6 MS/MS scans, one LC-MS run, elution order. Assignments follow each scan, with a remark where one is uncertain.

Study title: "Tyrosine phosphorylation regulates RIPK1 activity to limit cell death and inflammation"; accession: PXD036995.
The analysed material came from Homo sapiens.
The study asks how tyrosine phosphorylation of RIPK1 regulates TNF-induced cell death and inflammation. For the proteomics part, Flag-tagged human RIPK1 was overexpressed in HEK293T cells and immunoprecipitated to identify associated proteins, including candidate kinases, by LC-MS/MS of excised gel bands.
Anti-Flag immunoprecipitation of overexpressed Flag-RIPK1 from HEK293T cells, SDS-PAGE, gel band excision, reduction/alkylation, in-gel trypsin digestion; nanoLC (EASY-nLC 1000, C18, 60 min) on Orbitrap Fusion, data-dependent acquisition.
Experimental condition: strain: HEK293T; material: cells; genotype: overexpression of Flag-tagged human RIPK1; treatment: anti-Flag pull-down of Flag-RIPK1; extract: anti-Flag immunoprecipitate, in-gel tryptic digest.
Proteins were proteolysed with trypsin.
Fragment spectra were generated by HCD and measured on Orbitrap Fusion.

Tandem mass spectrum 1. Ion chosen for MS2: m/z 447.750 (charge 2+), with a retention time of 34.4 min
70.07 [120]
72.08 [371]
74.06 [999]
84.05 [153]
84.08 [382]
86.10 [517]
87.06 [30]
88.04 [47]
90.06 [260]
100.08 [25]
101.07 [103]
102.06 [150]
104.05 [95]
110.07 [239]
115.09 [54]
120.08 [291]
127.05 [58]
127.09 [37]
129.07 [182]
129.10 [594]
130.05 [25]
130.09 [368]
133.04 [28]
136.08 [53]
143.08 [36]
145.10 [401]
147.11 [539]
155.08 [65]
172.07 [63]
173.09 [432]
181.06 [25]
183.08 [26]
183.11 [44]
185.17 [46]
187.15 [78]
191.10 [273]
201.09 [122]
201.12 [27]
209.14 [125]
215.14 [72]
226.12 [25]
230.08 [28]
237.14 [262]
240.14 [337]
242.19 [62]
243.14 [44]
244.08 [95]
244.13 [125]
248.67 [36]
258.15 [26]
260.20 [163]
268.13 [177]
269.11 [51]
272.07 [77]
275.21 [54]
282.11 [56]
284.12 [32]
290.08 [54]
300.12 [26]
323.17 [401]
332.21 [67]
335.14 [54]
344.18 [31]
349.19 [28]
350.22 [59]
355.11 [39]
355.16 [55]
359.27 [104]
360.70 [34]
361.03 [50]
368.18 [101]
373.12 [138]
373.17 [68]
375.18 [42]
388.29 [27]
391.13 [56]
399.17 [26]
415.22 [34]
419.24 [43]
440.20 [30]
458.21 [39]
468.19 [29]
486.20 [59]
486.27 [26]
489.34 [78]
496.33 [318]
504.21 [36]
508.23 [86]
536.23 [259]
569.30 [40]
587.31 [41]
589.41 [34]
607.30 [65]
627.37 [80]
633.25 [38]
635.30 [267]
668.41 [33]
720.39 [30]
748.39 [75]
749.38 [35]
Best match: GN[Ammonia-loss]LMHVLK (60%)
Fragment ions: imm. V = 72.08, imm. K-17 = 84.08, imm. L/I = 86.10, imm. M = 104.05, imm. H = 110.07, a(2) = 127.05, y(1)-18 = 129.10, y(1)-17 = 130.09, y(1) = 147.11, a(3) = 240.14, y(2)-18 = 242.19, y(4)(2+) = 248.67, y(2) = 260.20, b(3) = 268.13, HVL internal = 350.22, y(3) = 359.27, MHV internal = 368.18, b(4) = 399.17, y(7)(2+) = 419.24, y(4) = 496.33, a(5) = 508.23, b(5) = 536.23, a(6) = 607.30, y(5) = 627.37, b(6) = 635.30, a(7) = 720.39, b(7) = 748.39

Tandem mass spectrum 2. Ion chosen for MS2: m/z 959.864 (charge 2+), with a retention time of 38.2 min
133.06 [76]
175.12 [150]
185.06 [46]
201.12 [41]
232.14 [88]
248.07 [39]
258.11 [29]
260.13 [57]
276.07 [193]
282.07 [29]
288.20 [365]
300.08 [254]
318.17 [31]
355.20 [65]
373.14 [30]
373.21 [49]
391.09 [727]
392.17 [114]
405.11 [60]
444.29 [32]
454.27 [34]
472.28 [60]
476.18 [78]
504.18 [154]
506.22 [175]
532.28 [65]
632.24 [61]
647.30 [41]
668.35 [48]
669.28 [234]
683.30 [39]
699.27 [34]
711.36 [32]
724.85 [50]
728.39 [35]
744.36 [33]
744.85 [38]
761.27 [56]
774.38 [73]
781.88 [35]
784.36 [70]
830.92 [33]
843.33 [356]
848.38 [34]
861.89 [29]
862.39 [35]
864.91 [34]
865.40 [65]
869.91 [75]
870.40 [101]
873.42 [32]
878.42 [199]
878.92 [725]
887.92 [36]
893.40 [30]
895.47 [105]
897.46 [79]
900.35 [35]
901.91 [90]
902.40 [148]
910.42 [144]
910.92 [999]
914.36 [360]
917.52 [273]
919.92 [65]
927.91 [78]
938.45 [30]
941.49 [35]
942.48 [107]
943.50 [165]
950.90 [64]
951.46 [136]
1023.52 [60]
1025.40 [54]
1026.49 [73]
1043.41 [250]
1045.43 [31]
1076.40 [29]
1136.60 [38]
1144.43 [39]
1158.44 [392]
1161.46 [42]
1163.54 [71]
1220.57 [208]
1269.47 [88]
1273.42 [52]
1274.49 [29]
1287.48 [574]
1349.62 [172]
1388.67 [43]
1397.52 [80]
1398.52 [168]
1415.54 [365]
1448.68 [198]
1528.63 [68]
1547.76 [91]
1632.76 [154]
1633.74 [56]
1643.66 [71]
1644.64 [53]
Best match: DC[Carbamidomethyl]DLQEDEAC[Propionamide]YNC[Carbamidomethyl]GR (90%)
Fragment ions: y(1) = 175.12, y(2) = 232.14, a(2) = 248.07, QE internal = 258.11, b(2) = 276.07, QED internal = 373.14, b(3) = 391.09, y(3) = 392.17, a(4) = 476.18, b(4) = 504.18, y(4) = 506.22, b(5) = 632.24, y(5) = 669.28, y(11)-18(2+) = 699.27, b(6) = 761.27, y(6) = 843.33, y(7) = 914.36, y(8)-18 = 1025.40, y(8) = 1043.41, b(9) = 1076.40, y(9) = 1158.44, y(10)-18 = 1269.47, y(10) = 1287.48, y(11)-18 = 1397.52, y(11)-17 = 1398.52, y(11) = 1415.54, y(12) = 1528.63, y(13) = 1643.66

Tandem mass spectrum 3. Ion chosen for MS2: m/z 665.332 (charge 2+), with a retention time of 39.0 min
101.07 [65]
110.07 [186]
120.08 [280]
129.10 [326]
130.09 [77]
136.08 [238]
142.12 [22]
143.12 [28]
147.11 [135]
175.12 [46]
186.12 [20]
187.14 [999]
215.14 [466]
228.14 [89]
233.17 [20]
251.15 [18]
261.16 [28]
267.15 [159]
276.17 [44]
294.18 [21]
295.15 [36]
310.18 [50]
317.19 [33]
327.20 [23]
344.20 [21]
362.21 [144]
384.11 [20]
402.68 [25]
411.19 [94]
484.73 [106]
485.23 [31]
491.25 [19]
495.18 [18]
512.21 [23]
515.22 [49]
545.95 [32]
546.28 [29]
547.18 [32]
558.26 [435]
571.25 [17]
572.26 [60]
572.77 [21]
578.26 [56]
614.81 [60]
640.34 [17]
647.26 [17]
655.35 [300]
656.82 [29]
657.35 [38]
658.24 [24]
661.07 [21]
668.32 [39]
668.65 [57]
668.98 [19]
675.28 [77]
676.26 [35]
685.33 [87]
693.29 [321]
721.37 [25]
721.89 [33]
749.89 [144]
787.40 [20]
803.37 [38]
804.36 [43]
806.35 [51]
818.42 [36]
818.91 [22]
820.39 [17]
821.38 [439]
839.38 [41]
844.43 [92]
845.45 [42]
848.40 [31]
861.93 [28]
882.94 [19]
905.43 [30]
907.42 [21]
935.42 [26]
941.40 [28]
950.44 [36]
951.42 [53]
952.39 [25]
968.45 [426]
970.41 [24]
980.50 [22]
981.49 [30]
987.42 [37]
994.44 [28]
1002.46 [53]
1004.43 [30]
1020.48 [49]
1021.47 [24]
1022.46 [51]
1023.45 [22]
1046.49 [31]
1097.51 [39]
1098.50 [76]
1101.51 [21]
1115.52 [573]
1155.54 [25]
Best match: TIFFKDD[Dehydrated]GNYK (80%); TIFFKD[Dehydrated]DGNYK (10%)
Positional isomers that this scan does not fully resolve.
Fragment ions, assuming the first: imm. F = 120.08, y(1)-18 = 129.10, y(1)-17 = 130.09, imm. Y = 136.08, y(1) = 147.11, a(2) = 187.14, b(2) = 215.14, IF-28 internal = 233.17, IF internal = 261.16, FF-28 internal = 267.15, FK internal = 276.17, FF internal = 295.15, y(2) = 310.18, b(3)-18 = 344.20, b(3) = 362.21, DD[Dehydrated]GN internal = 384.11, y(7)-17(2+) = 402.68, y(7)(2+) = 411.19, y(8)(2+) = 484.73, y(9)(2+) = 558.26, y(5) = 578.26, y(10)(2+) = 614.81, precursor-17(2+) = 656.82, y(6)-18 = 675.28, y(6)-17 = 676.26, y(6) = 693.29, y(7)-18 = 803.37, y(7) = 821.38, y(8)-18 = 950.44, y(8)-17 = 951.42, y(8) = 968.45, b(9)-18 = 1002.46, b(9) = 1020.48, y(9)-18 = 1097.51, y(9)-17 = 1098.50, y(9) = 1115.52

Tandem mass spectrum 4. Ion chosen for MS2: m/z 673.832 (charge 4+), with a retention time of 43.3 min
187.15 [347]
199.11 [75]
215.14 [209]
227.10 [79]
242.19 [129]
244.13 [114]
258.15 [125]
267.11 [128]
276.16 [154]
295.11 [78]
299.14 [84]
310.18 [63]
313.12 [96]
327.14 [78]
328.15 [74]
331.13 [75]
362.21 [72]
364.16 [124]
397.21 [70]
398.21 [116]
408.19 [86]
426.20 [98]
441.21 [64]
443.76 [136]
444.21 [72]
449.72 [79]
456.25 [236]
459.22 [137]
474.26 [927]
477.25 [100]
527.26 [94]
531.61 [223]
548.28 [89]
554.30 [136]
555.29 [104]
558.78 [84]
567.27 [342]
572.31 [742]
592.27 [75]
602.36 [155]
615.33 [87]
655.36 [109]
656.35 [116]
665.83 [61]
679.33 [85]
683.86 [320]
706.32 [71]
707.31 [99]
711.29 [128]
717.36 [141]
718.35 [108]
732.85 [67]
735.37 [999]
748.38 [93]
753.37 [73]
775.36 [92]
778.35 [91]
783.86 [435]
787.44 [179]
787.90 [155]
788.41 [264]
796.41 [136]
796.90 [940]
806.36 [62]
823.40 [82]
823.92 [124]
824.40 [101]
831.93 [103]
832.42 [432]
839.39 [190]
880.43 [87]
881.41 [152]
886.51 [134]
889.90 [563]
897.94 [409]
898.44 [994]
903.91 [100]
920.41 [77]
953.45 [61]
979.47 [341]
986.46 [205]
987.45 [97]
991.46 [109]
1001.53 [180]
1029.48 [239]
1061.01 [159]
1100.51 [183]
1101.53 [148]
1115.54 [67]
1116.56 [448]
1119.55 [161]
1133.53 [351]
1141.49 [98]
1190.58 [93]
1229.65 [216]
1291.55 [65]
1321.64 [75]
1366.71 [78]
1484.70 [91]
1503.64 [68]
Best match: unidentified

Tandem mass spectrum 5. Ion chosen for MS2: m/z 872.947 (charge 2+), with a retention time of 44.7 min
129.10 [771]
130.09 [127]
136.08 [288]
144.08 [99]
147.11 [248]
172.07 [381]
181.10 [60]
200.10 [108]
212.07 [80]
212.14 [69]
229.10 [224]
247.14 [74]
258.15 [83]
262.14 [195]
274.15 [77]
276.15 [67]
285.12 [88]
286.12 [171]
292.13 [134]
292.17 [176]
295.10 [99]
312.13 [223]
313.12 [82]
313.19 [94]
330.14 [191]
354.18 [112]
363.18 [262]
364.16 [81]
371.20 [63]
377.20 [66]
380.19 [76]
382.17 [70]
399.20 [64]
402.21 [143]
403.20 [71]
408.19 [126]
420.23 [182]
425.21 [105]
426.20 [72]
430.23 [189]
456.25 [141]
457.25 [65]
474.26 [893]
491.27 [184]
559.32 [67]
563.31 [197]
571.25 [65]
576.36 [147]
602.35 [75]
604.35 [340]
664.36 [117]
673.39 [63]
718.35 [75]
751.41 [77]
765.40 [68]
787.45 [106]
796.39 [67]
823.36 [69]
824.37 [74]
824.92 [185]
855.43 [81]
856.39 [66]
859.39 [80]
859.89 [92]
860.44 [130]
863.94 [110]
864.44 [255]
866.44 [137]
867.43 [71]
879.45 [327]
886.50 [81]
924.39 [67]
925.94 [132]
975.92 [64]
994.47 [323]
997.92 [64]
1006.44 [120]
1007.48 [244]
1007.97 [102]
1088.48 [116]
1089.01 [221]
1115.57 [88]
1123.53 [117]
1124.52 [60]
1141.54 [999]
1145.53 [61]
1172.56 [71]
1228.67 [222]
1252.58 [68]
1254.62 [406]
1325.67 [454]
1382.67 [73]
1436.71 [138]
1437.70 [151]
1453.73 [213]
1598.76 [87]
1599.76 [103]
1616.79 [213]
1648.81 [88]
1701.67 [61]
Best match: KYQAIFDNTTSLTDK (99%)
Fragment ions: y(1)-18 = 129.10, y(1)-17 = 130.09, imm. Y = 136.08, y(1) = 147.11, QA internal = 200.10, y(2) = 262.14, b(2)-18 = 274.15, YQ internal = 292.13, b(2) = 292.17, QAI internal = 313.19, y(3) = 363.18, b(3)-18 = 402.21, b(3)-17 = 403.20, b(3) = 420.23, b(7)-17(2+) = 425.21, b(4) = 491.27, y(5) = 563.31, a(5) = 576.36, b(5) = 604.35, y(6) = 664.36, y(13)-18(2+) = 718.35, b(6) = 751.41, y(7) = 765.40, precursor-18(2+) = 863.94, precursor-17(2+) = 864.44, b(7) = 866.44, y(8) = 879.45, y(9) = 994.47, y(10)-18 = 1123.53, y(10)-17 = 1124.52, y(10) = 1141.54, b(11)-17 = 1252.58, y(11) = 1254.62, y(12) = 1325.67, y(13)-17 = 1436.71, y(13)-17+i = 1437.70, y(13) = 1453.73, b(14) = 1598.76, y(14)-17 = 1599.76, y(14) = 1616.79

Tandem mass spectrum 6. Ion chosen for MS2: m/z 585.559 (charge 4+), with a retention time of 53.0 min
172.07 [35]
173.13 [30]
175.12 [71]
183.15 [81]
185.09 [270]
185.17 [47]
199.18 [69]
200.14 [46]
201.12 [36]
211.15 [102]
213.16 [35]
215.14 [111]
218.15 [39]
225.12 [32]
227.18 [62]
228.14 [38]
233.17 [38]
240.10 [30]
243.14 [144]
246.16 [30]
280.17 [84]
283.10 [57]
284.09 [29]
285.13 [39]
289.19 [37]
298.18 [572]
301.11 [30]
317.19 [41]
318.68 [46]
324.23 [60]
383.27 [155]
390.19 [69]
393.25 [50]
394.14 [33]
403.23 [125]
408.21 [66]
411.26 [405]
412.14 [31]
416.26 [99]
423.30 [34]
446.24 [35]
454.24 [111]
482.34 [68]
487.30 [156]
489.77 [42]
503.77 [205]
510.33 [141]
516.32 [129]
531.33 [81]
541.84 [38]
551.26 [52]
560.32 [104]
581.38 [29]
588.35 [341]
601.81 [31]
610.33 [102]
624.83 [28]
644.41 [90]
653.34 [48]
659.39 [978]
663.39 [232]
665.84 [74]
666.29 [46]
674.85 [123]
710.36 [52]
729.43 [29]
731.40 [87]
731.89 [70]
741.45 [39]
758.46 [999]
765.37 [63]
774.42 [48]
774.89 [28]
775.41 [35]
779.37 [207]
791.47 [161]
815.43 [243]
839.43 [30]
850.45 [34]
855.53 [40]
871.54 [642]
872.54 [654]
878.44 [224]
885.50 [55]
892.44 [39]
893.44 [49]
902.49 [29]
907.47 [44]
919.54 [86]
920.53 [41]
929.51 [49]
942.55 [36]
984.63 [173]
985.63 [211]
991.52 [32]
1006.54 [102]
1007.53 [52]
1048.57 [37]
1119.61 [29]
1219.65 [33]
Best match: DGH[Oxidation]KDPLLVEVSRLQDNIM[Oxidation]K (20%); DGHKDP[Oxidation]LLVEVSRLQDNIM[Oxidation]K (10%)
Positional isomers that this scan does not fully resolve.
Fragment ions, assuming the first: b(7)(2+) = 390.19, b(11)-17(2+) = 601.81, b(11)(2+) = 610.33, y(11)-18(2+) = 665.84, b(6) = 666.29, y(11)(2+) = 674.85, b(13)(2+) = 731.89, b(7) = 779.37, b(9) = 991.52, b(11) = 1219.65